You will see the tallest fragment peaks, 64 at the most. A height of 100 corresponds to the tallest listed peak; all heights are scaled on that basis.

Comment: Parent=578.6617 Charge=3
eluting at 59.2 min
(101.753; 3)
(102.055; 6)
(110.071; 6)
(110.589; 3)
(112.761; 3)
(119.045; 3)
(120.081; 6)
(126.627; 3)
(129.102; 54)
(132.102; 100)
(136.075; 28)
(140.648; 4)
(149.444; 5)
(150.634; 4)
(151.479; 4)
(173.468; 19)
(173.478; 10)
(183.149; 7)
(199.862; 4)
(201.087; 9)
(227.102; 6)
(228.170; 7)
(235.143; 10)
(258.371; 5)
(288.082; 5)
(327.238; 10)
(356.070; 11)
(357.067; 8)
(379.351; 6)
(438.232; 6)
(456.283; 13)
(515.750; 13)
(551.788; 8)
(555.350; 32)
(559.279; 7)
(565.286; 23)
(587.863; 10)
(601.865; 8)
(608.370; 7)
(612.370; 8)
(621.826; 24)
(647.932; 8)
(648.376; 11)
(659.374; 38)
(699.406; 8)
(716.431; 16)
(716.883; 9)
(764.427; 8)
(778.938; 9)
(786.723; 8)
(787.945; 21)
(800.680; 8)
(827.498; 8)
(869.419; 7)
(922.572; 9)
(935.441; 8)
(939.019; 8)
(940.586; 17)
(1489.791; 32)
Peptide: KVVEVGSKIYVDDGLI (confident)
Error: +1.2 ppm
Intensity explained: 46%
Bonds covered: 13 of 15
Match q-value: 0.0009
Peak assignments:
imm(E) 102.055
y1 132.102
imm(Y) 136.075
b2 228.170
int DDG 288.082
b3 327.238
b4 456.283
b5 555.350
b11^2 601.865
b6 612.370
b12^2 659.374
b7 699.406
b13^2 716.883
b8 827.498
b9-H2O 922.572
b9 940.586
b14 1489.791

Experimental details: Species sampled: Homo sapiens. Sample conditions: material: B lymphoblastoid cells (EBV-transformed), HLA-DQ8 immunopurified peptides; extract: anti-HLA-DQ immunoaffinity, acid elution. Digestion enzyme: none used. Source instrument: Orbitrap Fusion.